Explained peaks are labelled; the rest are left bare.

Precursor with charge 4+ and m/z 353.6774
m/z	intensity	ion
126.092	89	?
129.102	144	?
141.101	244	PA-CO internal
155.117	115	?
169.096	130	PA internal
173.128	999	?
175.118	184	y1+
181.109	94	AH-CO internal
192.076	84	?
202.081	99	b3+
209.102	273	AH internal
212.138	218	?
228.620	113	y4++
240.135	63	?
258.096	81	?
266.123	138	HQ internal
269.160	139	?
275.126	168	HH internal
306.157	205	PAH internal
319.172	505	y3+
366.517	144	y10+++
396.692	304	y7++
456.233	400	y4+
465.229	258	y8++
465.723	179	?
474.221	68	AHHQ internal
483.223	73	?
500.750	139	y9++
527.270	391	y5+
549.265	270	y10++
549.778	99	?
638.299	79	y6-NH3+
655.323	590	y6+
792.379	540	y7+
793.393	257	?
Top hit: GGSLPAHHQAHGSR (0.99)
Chemical formula: C58H90N24O18 | Calculated monoisotopic mass: 1410.6865 Da | Error: -4.2 ppm | Explained intensity: 68% | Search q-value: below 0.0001 | Protein: Heparan sulfate proteoglycan 2 (Hspg2, F1LTJ5) | Residues: 2780-2793 | Species: Rattus norvegicus | Precursor neutral mass: 1410.680 Da | Order not shown by the fragments: G1-S3, G12-S13

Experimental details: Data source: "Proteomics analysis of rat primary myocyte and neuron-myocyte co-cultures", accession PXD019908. The analysed material came from Rattus norvegicus. Digestion: trypsin. These spectra were measured on Q Exactive.